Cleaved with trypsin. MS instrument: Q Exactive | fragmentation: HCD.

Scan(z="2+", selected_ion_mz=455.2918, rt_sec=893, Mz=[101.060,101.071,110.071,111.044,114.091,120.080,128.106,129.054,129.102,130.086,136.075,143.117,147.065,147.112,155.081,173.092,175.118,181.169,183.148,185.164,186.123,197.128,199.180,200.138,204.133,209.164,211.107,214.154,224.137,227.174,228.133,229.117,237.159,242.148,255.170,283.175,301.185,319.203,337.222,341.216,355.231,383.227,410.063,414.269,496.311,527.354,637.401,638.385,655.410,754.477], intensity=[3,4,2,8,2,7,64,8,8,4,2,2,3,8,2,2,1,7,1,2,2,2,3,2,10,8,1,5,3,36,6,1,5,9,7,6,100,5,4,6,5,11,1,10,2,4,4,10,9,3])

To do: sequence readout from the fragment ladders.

The precursor at m/z 455.2918, charge 2+, has a neutral mass of 908.569 Da.

y ladder, read from the C-terminal end, beginning with water plus a proton (19.018):
y1 147.112: +128.094 = K
y2 204.133: +57.021 = G
y3 301.185: +97.052 = P
y4 414.269: +113.084 = L/I
y5 527.354: +113.085 = L/I
y6 655.410: +128.056 = Q
y7 754.477: +99.067 = V
From the final y ion to the whole peptide (MH+): 155.10 = L/I with the terminal +42.01

b series, N-terminal end first, starting from the mass of a proton (1.007):
b? 255.170: +254.163 = a stretch of undetermined residues
b? 383.227: +128.057 = Q
b? 496.311: +113.084 = L/I

The sequence assigned to this spectrum is (ac)-LVQIIPGK, and its computed mass is 908.570 Da. The ladders do not distinguish L from I.

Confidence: good
Annotated peaks:
301.185 → y3
128.106 → a1
227.174 → a2
383.227 → b3
638.385 → y6-NH3
204.133 → y2
414.269 → y4
242.148 → int(QI)
655.410 → y6
147.112 → y1
129.102 → y1-H2O
255.170 → b2
228.133 → int(VQ)
341.216 → int(VQI)
283.175 → y3-H2O
237.159 → b2-H2O
214.154 → int(QI-CO)
355.231 → a3
101.071 → immonium Q
130.086 → y1-NH3
527.354 → y5
754.477 → y7
200.138 → int(VQ-CO)
155.081 → int(PG)
496.311 → b4
186.123 → y2-H2O